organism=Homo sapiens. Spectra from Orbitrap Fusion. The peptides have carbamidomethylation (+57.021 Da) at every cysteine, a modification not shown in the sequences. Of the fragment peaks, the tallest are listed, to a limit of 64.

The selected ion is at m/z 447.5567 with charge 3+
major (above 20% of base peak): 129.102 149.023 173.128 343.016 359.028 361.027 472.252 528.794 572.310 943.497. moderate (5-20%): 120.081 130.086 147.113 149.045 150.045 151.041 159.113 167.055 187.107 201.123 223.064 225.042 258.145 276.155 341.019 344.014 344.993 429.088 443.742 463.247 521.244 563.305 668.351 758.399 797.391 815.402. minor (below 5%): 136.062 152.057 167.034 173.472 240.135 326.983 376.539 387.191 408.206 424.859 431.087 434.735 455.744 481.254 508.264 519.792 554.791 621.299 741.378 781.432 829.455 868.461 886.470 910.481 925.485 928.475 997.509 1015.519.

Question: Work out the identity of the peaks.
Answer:
  129.102 y1-H2O
  130.086 y1-NH3
  147.113 y1
  159.113 a2
  187.107 b2
  258.145 y2-H2O
  276.155 y2
  387.191 y3-H2O
  443.742 y8-H3PO4++
  472.252 y9-H3PO4++
  521.244 y9++
  528.794 y10-H3PO4++
  572.310 y11-H3PO4++
  621.299 y11++
  829.455 y7-H3PO4
  886.470 y8-H3PO4
  943.497 y9-H3PO4

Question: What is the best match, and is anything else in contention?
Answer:
1. VSLGGAS(ph)RKEEK (99%)

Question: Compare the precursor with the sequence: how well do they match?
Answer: A theoretical m/z of 447.5572 puts the error at -1.1 ppm.